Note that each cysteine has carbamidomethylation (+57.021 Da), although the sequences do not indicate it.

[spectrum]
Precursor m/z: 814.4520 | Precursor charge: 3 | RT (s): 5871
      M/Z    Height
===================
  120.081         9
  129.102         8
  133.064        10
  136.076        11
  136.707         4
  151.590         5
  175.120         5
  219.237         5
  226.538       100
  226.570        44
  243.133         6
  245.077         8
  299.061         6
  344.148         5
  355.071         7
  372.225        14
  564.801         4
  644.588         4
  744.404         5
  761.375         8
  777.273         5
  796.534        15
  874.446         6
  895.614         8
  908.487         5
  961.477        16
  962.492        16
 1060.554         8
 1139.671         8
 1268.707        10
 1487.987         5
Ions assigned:
761.375: y6
874.446: y7
961.477: y8
1060.554: y9
796.534: b7
895.614: b8
1139.671: b10
1268.707: b11
129.102: y1-18
344.148: internal VED
Candidate: KLQITLVVEDELVSLDELQEK
Posterior probability: 90%
Precursor error: +1.2 ppm
Share of listed intensity explained: 25%
Cleavages seen: 8 of 20
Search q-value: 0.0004
From protein: Translation elongation factor EF1B beta/delta subunit guanine nucleotide exchange domain-containing protein (FOMPIDRAFT_1024476, S8E160)
Position in protein: 172-192
Precursor neutral mass: 2440.334 Da
Order not fixed by the main ion series: K1-V7, E9-D10, D16-K21

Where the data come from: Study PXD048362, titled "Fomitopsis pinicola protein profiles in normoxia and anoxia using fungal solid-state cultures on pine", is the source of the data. Sample from Fomitopsis pinicola. Proteins run briefly into SDS-PAGE, excised as a single band, trypsin digested; peptides analysed by LC-MS/MS on an Orbitrap (Q-Exactive HF / Exploris 480). Proteins were cut into peptides with trypsin. Analysis was carried out on Orbitrap Exploris 480.